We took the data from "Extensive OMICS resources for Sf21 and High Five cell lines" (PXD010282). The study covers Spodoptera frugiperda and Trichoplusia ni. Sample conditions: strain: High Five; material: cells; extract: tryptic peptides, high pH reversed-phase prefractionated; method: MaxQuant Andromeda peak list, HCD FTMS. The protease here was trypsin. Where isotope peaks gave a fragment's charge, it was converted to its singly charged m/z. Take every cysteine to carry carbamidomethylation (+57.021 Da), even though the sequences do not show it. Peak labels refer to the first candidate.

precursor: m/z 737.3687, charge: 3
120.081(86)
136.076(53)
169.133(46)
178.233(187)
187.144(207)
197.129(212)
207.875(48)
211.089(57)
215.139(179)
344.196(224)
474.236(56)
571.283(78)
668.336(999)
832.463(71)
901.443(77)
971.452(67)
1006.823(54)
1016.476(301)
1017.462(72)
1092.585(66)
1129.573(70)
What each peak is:
  474.236 y4
  571.283 y5
  668.336 y6
  971.452 y9
  215.139 b2
  832.463 b8
  1092.585 b10
  197.129 b2-H2O
  187.144 a2
  120.081 F immonium
  136.076 Y immonium
Ranked matches:
1. TLLQPHAAPYFSTDPPRSPD	90%
PTMs: none | Elemental formula: C100H148N26O31 | Error: +1.8 ppm | Neutral mass: 2209.084 Da